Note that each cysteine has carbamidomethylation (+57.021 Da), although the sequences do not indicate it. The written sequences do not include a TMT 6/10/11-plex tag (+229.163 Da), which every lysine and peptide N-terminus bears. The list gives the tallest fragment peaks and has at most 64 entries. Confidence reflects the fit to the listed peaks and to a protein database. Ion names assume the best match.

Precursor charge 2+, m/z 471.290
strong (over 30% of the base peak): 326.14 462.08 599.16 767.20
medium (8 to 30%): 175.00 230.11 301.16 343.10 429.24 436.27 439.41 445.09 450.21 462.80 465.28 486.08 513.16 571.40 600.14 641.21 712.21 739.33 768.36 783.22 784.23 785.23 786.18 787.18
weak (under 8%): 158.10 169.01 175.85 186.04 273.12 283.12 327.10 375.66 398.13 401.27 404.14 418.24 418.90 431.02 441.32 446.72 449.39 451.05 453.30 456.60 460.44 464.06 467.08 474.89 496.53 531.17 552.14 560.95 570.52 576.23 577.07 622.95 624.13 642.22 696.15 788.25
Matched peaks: 175.00 y1, 273.12 a1, 301.16 b1, 343.10 y3, 401.27 a2, 429.24 b2, 462.08 precursor-H2O++, 486.08 b3, 513.16 y5, 599.16 b4, 600.14 b4 isotope, 624.13 y6-NH3, 641.21 y6, 642.22 y6 isotope, 696.15 b5, 739.33 a6, 767.20 b6, 768.36 b6 isotope
Suggested sequence: AQGIPAR, 99%
Monoisotopic mass: 940.5657 Da
Protein: Craniofacial development protein 1 (Cfdp1, O88271)
Species: Mus musculus
Order not shown by the fragments: none

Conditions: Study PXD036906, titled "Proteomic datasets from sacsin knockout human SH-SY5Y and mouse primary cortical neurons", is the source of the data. The sample was obtained from Mus musculus. The sample was digested using trypsin. Dissociation method: CID. Fragment masses are of low resolution, good to about 0.5 m/z.